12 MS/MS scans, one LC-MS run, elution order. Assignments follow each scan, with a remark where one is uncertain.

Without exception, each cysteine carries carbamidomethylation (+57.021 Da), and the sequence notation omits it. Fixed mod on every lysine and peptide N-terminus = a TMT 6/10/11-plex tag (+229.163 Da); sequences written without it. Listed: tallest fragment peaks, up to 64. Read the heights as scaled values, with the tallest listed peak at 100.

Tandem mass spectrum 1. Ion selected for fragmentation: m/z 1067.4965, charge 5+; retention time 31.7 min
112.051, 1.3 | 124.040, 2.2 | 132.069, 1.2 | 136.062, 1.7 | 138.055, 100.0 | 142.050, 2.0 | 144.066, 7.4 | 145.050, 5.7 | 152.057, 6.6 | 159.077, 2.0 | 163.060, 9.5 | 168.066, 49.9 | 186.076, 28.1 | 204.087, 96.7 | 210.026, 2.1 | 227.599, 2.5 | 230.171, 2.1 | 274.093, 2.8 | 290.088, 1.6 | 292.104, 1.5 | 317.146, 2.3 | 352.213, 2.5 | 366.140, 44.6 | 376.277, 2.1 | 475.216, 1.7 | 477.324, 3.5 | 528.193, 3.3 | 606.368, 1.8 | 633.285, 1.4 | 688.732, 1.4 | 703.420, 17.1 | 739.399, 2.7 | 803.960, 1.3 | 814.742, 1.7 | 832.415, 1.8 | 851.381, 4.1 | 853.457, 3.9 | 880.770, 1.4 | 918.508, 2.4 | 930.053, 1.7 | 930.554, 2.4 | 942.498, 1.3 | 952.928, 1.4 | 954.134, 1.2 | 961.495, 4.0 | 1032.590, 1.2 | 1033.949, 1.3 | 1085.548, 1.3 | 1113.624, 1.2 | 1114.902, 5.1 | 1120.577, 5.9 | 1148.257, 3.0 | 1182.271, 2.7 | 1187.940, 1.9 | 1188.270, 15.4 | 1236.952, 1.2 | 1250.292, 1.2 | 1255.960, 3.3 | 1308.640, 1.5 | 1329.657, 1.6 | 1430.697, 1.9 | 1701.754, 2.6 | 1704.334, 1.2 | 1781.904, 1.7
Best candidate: TGHTNAHGKDLDTDFTSNASQPETK with an N-glycan of about 1972 Da, composition not settled, taking the precursor as the M+2 isotope peak, probable
Ions assigned: [(376.277, "y1"), (477.324, "y2"), (606.368, "y3"), (703.420, "y4"), (352.213, "y4++"), (918.508, "y6"), (739.399, "b10++"), (853.457, "b12++"), (961.495, "b14++"), (1085.548, "b16++"), (814.742, "b19+++"), (138.055, "HexNAc fragment oxonium"), (144.066, "HexNAc fragment oxonium"), (168.066, "HexNAc-2H2O oxonium"), (186.076, "HexNAc-H2O oxonium"), (204.087, "HexNAc oxonium"), (366.140, "HexHexNAc oxonium"), (528.193, "Hex2HexNAc oxonium"), (1120.577, "Y0+++"), (1188.270, "Y1+++"), (1236.952, "Y1+Fuc+++"), (1255.960, "Y2+++"), (1781.904, "Y1++"), (159.077, "int. AS"), (230.171, "cleaved tag")]

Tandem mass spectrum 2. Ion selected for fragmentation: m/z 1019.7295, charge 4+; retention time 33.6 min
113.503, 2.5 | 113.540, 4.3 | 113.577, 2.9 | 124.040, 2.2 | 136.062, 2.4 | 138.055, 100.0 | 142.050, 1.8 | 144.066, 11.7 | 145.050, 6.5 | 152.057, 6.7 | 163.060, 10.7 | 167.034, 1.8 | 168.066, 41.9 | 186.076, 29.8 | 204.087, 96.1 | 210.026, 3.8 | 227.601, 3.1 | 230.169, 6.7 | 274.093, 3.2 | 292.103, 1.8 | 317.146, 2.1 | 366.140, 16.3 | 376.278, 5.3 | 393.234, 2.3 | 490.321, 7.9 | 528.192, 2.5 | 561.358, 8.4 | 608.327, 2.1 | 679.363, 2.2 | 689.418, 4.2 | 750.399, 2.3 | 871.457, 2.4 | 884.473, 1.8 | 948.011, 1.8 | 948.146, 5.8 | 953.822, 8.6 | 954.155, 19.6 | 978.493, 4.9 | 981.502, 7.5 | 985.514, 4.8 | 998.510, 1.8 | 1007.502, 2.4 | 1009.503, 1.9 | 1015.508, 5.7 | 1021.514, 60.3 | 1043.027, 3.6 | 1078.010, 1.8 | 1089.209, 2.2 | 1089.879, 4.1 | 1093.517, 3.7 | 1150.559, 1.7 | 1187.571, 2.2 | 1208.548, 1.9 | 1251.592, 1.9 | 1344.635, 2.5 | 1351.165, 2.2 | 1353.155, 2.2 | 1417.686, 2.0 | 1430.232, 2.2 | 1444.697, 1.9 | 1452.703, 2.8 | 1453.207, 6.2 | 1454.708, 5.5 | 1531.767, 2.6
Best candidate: YSQAANSTKELDDCEQANK plus an N-glycan near 1216 Da; its composition is open, probable
Ions assigned: [(376.278, "y1"), (490.321, "y2"), (561.358, "y3"), (689.418, "y4"), (978.493, "y6"), (1093.517, "y7"), (1208.548, "y8"), (998.510, "y13++"), (393.234, "b1"), (608.327, "b3"), (679.363, "b4"), (750.399, "b5"), (138.055, "HexNAc fragment oxonium"), (144.066, "HexNAc fragment oxonium"), (168.066, "HexNAc-2H2O oxonium"), (186.076, "HexNAc-H2O oxonium"), (204.087, "HexNAc oxonium"), (366.140, "HexHexNAc oxonium"), (528.192, "Hex2HexNAc oxonium"), (953.822, "Y0+++"), (1089.209, "Y2+++"), (1430.232, "Y0++"), (1531.767, "Y1++"), (230.169, "cleaved tag"), (954.155, "Y0+++ M+1")]

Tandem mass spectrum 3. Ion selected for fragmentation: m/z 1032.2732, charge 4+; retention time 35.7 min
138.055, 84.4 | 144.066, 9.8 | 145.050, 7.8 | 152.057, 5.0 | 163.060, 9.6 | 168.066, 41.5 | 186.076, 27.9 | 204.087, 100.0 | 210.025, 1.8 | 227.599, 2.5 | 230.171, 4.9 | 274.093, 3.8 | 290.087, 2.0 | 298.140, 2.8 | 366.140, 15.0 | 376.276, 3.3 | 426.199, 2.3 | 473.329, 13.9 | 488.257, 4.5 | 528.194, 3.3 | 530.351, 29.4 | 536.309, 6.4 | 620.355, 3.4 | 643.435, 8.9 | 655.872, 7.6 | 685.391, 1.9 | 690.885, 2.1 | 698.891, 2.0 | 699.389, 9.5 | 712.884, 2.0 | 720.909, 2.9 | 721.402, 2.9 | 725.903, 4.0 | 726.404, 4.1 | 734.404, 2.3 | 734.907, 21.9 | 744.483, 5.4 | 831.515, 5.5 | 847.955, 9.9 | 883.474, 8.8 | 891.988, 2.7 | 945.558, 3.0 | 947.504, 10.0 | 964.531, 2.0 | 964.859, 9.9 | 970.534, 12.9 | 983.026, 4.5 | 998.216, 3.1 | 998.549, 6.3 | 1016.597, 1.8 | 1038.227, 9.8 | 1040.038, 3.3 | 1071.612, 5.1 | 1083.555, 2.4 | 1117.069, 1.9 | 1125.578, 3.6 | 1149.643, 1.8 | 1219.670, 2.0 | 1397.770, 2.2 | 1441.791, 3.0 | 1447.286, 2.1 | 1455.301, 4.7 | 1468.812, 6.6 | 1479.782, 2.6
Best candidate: EEPKEPAASAPEAQANSTLGPK, glycosylated (about 1216 Da of glycan, composition uncertain), probable
Ions assigned: [(376.276, "y1"), (473.329, "y2"), (530.351, "y3"), (643.435, "y4"), (744.483, "y5"), (831.515, "y6"), (945.558, "y7"), (1016.597, "y8"), (1441.791, "y12"), (721.402, "y12++"), (488.257, "b2"), (1071.612, "b5"), (536.309, "b5++"), (620.355, "b7++"), (655.872, "b8++"), (1397.770, "b9"), (699.389, "b9++"), (1468.812, "b10"), (734.907, "b10++"), (847.955, "b12++"), (883.474, "b13++"), (947.504, "b14++"), (983.026, "b15++"), (1040.038, "b16++"), (1083.555, "b17++"), (712.884, "y12-NH3++"), (725.903, "b10-H2O++"), (1125.578, "b18-NH3++"), (138.055, "HexNAc fragment oxonium"), (144.066, "HexNAc fragment oxonium"), (168.066, "HexNAc-2H2O oxonium"), (186.076, "HexNAc-H2O oxonium"), (204.087, "HexNAc oxonium"), (366.140, "HexHexNAc oxonium"), (528.194, "Hex2HexNAc oxonium"), (970.534, "Y0+++"), (1038.227, "Y1+++"), (1455.301, "Y0++"), (298.140, "int. EPA"), (426.199, "int. PEAQ"), (230.171, "cleaved tag"), (726.404, "b10-H2O++ M+1")]

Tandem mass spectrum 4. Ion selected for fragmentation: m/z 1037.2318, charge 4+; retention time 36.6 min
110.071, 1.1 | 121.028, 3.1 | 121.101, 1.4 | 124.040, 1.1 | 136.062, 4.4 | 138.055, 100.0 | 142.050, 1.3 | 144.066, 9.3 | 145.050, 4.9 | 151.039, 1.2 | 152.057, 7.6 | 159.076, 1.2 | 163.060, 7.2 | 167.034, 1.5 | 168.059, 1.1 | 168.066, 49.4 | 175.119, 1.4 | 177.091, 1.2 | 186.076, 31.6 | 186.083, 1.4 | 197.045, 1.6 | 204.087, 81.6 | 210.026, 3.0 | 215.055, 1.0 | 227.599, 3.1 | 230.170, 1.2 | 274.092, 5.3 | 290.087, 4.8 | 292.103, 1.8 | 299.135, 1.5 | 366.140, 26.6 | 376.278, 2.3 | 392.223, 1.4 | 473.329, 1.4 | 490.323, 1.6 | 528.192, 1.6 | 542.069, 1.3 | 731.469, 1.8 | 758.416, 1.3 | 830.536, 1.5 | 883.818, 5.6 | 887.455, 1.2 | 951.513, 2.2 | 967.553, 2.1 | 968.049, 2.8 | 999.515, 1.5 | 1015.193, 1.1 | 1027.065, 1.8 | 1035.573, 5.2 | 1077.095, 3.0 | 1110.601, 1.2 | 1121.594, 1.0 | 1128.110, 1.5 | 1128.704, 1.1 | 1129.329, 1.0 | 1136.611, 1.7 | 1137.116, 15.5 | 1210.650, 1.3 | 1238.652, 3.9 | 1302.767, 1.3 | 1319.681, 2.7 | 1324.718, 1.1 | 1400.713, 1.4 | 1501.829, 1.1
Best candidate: EASNHSSGAGLVQINK, glycosylated (about 2076 Da of glycan, composition uncertain), probable
Ions assigned: [(376.278, "y1"), (490.323, "y2"), (731.469, "y4"), (830.536, "y5"), (1128.704, "y9"), (1302.767, "y11"), (138.055, "HexNAc fragment oxonium"), (144.066, "HexNAc fragment oxonium"), (168.066, "HexNAc-2H2O oxonium"), (186.076, "HexNAc-H2O oxonium"), (204.087, "HexNAc oxonium"), (274.092, "NeuAc-H2O oxonium"), (292.103, "NeuAc oxonium"), (366.140, "HexHexNAc oxonium"), (528.192, "Hex2HexNAc oxonium"), (758.416, "Y1+++"), (1035.573, "Y0++"), (1137.116, "Y1++"), (1238.652, "Y2++"), (1319.681, "Y3++"), (1400.713, "Y4++"), (159.076, "int. AS"), (110.071, "imm(H)"), (230.170, "cleaved tag")]

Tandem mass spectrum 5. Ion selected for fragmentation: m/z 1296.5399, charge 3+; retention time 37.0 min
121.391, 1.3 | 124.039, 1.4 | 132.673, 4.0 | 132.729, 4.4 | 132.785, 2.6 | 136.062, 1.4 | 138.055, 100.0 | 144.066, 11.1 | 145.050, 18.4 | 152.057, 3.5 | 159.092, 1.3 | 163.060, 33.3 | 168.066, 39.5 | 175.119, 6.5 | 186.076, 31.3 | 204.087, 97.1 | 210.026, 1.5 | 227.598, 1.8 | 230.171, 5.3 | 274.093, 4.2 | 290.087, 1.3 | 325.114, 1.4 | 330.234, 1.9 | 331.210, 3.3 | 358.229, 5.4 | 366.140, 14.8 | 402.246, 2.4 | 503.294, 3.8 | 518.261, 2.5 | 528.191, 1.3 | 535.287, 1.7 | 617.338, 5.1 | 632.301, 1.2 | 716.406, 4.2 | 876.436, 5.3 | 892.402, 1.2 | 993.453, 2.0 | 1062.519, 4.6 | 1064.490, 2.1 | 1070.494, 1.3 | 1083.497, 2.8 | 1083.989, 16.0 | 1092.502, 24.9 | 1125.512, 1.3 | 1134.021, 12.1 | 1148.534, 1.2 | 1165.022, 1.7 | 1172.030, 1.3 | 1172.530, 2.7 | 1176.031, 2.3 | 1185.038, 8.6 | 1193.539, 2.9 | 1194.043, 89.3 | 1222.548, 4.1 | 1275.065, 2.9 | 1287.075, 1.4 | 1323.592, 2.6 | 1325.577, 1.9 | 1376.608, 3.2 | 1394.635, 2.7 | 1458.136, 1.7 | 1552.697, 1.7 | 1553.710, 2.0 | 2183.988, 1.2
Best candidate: QCN[Glycan:HexNAc2Hex8]GTATCWCVNTAGVR at M+1, probable
Intensity explained: 76%
Cleavages seen: 14 of 16
From protein: Epithelial cell adhesion molecule (Epcam, Q99JW5)
Location: 109-125
Species: Mus musculus
Ions assigned: [(175.119, "y1"), (331.210, "y3"), (402.246, "y4"), (503.294, "y5"), (617.338, "y6"), (716.406, "y7"), (876.436, "y8"), (1062.519, "y9"), (1222.548, "y10"), (1323.592, "y11"), (1394.635, "y12"), (1552.697, "y14"), (358.229, "b1"), (518.261, "b2"), (632.301, "b3"), (330.234, "a1"), (138.055, "HexNAc fragment oxonium"), (144.066, "HexNAc fragment oxonium"), (168.066, "HexNAc-2H2O oxonium"), (186.076, "HexNAc-H2O oxonium"), (204.087, "HexNAc oxonium"), (366.140, "HexHexNAc oxonium"), (528.191, "Hex2HexNAc oxonium"), (1092.502, "Y0++"), (1194.043, "Y1++"), (2183.988, "Y0"), (159.092, "imm(W)"), (230.171, "cleaved tag"), (1553.710, "y14 M+1")]

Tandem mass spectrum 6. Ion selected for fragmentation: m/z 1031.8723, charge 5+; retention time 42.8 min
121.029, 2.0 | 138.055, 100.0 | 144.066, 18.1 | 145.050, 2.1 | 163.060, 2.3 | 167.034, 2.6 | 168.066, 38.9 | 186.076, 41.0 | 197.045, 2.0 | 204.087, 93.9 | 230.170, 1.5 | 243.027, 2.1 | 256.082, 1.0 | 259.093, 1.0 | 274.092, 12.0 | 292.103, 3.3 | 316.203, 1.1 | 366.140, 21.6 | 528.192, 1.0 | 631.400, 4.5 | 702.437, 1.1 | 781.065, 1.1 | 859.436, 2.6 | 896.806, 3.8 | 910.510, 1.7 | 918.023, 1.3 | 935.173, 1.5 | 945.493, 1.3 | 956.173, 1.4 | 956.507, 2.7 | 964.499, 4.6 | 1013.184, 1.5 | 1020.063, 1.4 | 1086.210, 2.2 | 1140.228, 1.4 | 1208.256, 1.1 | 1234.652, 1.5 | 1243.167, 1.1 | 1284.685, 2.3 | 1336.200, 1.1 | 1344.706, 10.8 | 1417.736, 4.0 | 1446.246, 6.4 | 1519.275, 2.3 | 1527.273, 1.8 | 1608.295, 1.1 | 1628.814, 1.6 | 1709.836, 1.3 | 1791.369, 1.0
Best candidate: unassigned

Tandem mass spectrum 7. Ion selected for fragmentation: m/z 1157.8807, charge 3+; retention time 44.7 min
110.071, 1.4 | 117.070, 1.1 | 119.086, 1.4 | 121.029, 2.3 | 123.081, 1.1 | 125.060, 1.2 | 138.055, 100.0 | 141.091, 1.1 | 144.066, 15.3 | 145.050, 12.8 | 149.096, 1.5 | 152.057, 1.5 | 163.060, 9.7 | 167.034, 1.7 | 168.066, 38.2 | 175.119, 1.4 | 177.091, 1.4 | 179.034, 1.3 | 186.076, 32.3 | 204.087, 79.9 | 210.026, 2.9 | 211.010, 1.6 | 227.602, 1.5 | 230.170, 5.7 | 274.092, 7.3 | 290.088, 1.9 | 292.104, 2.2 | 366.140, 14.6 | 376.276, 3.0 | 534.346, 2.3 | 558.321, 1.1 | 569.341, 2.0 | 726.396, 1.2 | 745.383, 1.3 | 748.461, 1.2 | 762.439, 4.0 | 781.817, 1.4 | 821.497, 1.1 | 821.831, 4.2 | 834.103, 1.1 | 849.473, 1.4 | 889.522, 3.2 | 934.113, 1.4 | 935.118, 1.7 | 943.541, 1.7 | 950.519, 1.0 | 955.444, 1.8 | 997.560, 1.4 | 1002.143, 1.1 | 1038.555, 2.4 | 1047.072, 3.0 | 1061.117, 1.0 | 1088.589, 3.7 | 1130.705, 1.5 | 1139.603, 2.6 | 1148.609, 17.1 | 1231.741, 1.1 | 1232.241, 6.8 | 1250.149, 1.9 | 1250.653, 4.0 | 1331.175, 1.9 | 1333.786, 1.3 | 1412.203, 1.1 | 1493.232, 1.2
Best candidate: RGDLNINMTSPMGTK, glycosylated (about 1379 Da of glycan, composition uncertain), probable
Ions assigned: [(376.276, "y1"), (534.346, "y3"), (762.439, "y5"), (849.473, "y6"), (950.519, "y7"), (558.321, "b3"), (138.055, "HexNAc fragment oxonium"), (144.066, "HexNAc fragment oxonium"), (168.066, "HexNAc-2H2O oxonium"), (186.076, "HexNAc-H2O oxonium"), (204.087, "HexNAc oxonium"), (366.140, "HexHexNAc oxonium"), (1047.072, "Y0++"), (1148.609, "Y1++"), (1250.149, "Y2++"), (1331.175, "Y3++"), (1412.203, "Y4++"), (1493.232, "Y5++"), (230.170, "cleaved tag"), (1250.653, "Y2++ M+1")]

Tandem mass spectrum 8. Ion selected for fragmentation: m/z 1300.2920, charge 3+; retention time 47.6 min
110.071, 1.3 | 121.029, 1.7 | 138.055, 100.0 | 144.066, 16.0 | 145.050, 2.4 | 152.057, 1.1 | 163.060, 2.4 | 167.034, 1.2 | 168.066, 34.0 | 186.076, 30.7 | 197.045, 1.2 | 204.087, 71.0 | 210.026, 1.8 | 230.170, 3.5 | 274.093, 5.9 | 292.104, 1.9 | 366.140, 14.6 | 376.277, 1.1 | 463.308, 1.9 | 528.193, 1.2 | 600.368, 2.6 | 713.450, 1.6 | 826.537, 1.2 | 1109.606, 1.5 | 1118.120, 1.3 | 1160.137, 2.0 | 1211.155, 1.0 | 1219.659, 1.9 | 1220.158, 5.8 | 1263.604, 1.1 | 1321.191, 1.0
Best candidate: FTCNQTTDVIIIHSK with an N-glycan of about 1664 Da, composition not settled, probable
Ions assigned: [(376.277, "y1"), (463.308, "y2"), (600.368, "y3"), (713.450, "y4"), (826.537, "y5"), (138.055, "HexNAc fragment oxonium"), (144.066, "HexNAc fragment oxonium"), (168.066, "HexNAc-2H2O oxonium"), (186.076, "HexNAc-H2O oxonium"), (204.087, "HexNAc oxonium"), (366.140, "HexHexNAc oxonium"), (528.193, "Hex2HexNAc oxonium"), (1118.120, "Y0++"), (1219.659, "Y1++"), (1321.191, "Y2++"), (110.071, "imm(H)"), (230.170, "cleaved tag")]

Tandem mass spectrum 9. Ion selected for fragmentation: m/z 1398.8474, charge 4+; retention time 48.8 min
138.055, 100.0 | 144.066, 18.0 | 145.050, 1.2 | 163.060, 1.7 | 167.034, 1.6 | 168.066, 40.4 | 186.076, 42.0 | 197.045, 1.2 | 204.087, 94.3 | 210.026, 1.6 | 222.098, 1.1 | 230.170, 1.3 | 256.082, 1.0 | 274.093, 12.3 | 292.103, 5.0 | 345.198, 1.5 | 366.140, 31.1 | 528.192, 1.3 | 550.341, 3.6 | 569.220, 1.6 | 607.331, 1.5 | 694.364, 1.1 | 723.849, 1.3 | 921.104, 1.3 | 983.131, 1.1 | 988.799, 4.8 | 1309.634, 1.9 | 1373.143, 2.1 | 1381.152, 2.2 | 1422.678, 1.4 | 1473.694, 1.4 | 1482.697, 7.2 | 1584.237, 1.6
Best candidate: DYVSINLCDHYGCVGNDSSK plus an N-glycan near 2831 Da; its composition is open, probable
Ions assigned: [(550.341, "y3"), (345.198, "b1"), (607.331, "b3"), (694.364, "b4"), (1309.634, "b9"), (723.849, "b10++"), (138.055, "HexNAc fragment oxonium"), (144.066, "HexNAc fragment oxonium"), (168.066, "HexNAc-2H2O oxonium"), (186.076, "HexNAc-H2O oxonium"), (204.087, "HexNAc oxonium"), (274.093, "NeuAc-H2O oxonium"), (292.103, "NeuAc oxonium"), (366.140, "HexHexNAc oxonium"), (528.192, "Hex2HexNAc oxonium"), (921.104, "Y0+++"), (988.799, "Y1+++"), (1381.152, "Y0++"), (1482.697, "Y1++"), (1584.237, "Y2++"), (230.170, "cleaved tag")]

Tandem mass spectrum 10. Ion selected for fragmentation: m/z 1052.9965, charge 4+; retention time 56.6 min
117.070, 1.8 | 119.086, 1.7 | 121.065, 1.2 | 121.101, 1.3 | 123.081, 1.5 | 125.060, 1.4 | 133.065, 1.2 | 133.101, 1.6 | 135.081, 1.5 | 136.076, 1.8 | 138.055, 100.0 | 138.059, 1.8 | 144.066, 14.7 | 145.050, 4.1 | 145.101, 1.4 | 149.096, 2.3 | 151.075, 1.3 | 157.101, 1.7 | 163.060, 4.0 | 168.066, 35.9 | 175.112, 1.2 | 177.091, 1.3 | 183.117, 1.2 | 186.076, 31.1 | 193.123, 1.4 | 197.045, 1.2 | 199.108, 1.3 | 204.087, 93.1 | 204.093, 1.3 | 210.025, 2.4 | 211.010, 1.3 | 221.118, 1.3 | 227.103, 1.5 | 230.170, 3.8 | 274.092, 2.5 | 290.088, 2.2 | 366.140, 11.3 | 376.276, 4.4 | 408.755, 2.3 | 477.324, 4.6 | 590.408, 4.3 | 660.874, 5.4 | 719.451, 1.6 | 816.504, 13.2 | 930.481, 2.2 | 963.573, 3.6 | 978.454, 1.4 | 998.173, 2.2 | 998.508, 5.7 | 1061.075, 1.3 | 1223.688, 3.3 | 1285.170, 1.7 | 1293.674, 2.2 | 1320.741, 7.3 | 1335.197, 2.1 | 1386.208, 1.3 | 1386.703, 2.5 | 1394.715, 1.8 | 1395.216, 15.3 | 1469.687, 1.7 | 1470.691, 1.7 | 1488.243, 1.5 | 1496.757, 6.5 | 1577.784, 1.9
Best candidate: CRNDTLNYPPYFPELTK plus an N-glycan near 1623 Da; its composition is open, probable
Ions assigned: [(376.276, "y1"), (477.324, "y2"), (590.408, "y3"), (719.451, "y4"), (816.504, "y5"), (408.755, "y5++"), (963.573, "y6"), (1223.688, "y8"), (1320.741, "y9"), (660.874, "y9++"), (138.055, "HexNAc fragment oxonium"), (144.066, "HexNAc fragment oxonium"), (168.066, "HexNAc-2H2O oxonium"), (186.076, "HexNAc-H2O oxonium"), (204.087, "HexNAc oxonium"), (366.140, "HexHexNAc oxonium"), (930.481, "Y1+++"), (998.173, "Y2+++"), (1293.674, "Y0++"), (1395.216, "Y1++"), (1496.757, "Y2++"), (1577.784, "Y3++"), (199.108, "int. PE-CO"), (227.103, "int. PE"), (136.076, "imm(Y)"), (230.170, "cleaved tag"), (998.508, "Y2+++ M+1")]

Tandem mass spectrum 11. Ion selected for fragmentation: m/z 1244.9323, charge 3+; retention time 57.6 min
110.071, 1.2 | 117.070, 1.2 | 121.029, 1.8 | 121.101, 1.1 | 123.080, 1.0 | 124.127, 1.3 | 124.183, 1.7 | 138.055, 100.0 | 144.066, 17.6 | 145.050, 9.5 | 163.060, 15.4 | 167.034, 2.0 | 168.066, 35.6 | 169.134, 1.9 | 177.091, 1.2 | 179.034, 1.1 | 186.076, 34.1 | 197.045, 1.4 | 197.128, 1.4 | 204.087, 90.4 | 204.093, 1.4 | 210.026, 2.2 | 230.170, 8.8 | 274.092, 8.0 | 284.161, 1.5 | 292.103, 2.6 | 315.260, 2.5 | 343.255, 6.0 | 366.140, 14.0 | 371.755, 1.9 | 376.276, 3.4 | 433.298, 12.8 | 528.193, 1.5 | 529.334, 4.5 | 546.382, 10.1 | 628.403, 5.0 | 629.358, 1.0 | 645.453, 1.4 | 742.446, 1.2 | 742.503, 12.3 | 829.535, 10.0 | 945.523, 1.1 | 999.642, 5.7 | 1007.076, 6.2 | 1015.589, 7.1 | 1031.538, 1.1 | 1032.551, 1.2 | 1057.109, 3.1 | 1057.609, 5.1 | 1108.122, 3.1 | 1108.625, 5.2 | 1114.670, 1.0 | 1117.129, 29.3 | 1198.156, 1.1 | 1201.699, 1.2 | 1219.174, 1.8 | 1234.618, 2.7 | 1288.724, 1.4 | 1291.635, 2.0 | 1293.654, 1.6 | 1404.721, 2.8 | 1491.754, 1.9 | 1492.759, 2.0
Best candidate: IWVNSSDGISPVIGK with an N-glycan of about 1703 Da, composition not settled, probable
Ions assigned: [(376.276, "y1"), (433.298, "y2"), (546.382, "y3"), (645.453, "y4"), (742.503, "y5"), (371.755, "y5++"), (829.535, "y6"), (999.642, "y8"), (1114.670, "y9"), (1201.699, "y10"), (1288.724, "y11"), (343.255, "b1"), (529.334, "b2"), (628.403, "b3"), (742.446, "b4"), (1031.538, "b7"), (315.260, "a1"), (138.055, "HexNAc fragment oxonium"), (144.066, "HexNAc fragment oxonium"), (168.066, "HexNAc-2H2O oxonium"), (186.076, "HexNAc-H2O oxonium"), (204.087, "HexNAc oxonium"), (366.140, "HexHexNAc oxonium"), (528.193, "Hex2HexNAc oxonium"), (1015.589, "Y0++"), (1117.129, "Y1++"), (169.134, "int. PV-CO"), (197.128, "int. PV"), (284.161, "int. SPV"), (230.170, "cleaved tag")]

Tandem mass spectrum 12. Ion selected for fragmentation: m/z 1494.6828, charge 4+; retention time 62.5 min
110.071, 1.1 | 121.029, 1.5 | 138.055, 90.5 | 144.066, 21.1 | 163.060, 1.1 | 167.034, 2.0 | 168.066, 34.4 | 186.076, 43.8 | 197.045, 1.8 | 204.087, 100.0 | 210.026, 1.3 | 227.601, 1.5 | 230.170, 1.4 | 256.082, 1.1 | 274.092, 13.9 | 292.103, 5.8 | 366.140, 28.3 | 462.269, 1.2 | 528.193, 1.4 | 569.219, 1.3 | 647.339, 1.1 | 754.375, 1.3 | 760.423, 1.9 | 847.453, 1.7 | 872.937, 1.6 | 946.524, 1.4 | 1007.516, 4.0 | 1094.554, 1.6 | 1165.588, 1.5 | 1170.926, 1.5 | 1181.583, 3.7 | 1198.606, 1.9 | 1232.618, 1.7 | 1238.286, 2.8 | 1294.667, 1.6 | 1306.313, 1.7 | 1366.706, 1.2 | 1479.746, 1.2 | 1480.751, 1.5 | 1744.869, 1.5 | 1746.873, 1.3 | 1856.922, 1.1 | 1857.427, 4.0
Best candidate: unidentified

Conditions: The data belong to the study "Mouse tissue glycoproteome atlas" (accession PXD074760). This sample is of Mus musculus origin. Experimental condition: strain: C57BL/6N; material: small intestine; extract: glycopeptide enriched (ZIC-HILIC); sex: 5 male and 5 female mice plus pooled reference in one TMT set. Proteins were subjected to digestion with trypsin. Acquisition details: instrument Orbitrap Exploris 240, fragmentation HCD.